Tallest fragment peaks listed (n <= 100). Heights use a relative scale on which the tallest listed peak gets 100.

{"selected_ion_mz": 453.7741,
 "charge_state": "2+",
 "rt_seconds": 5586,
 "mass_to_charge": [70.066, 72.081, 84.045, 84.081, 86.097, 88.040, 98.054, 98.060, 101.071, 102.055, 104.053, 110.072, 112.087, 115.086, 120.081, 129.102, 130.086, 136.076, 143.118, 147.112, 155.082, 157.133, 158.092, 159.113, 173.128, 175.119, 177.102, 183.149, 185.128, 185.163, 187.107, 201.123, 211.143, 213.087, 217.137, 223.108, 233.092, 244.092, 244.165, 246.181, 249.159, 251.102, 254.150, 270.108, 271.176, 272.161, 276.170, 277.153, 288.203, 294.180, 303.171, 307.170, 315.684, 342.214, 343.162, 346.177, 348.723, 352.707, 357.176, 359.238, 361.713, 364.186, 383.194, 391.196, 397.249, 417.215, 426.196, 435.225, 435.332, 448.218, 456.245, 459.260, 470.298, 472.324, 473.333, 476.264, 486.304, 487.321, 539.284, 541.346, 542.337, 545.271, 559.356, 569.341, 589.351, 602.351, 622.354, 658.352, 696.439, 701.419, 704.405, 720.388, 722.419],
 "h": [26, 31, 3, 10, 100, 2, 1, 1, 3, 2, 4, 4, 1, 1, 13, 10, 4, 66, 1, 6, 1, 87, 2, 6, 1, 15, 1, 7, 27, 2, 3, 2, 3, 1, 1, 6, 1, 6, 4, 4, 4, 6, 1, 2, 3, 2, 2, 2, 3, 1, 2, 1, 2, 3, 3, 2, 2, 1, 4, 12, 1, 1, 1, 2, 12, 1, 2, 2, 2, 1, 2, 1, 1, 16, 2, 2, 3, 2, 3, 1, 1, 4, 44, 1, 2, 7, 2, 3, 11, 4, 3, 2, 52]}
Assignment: ALYSLALR
Confidence: 99%
Close rivals: none found
Modified residues: none; Mass error: +0.2 ppm; Matched intensity: 65%; Cleavages seen: 6 of 7; Order not shown by the fragments: A1-L2
Peak labels: L/I immonium 86.097, a2 157.133, Y immonium 136.076, y6 722.419, y5 559.356, b2 185.128, y4 472.324, y1 175.119, y3 359.238, internal YS-CO 223.108, internal YS 251.102, internal LY-CO 249.159, y2 288.203, y2-NH3 271.176, y3-NH3 342.214, y6-H2O 704.405, internal SLA 272.161, internal LYS-H2O 346.177, y1-NH3 158.092, b4 435.225, internal SL 201.123, internal LY 277.153, internal YS-H2O 233.092, internal LYS 364.186, y5-H2O 541.346, internal SLA-H2O 254.150, internal SL-CO 173.128, R-NH3 immonium 112.087, b4-H2O 417.215, y6++ 361.713, y6-H2O++ 352.707
Likely interfering peptide: FKDPGLVDQLVK [z=3] - y1 147.112, y2 246.181, b2 276.170, b3 391.196, y4 487.321, b5 545.271, y5 602.351, b6 658.352, y6 701.419

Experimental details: Organisms in this study: Homo sapiens and Mus musculus. The digestion used trypsin. Run on Q Exactive.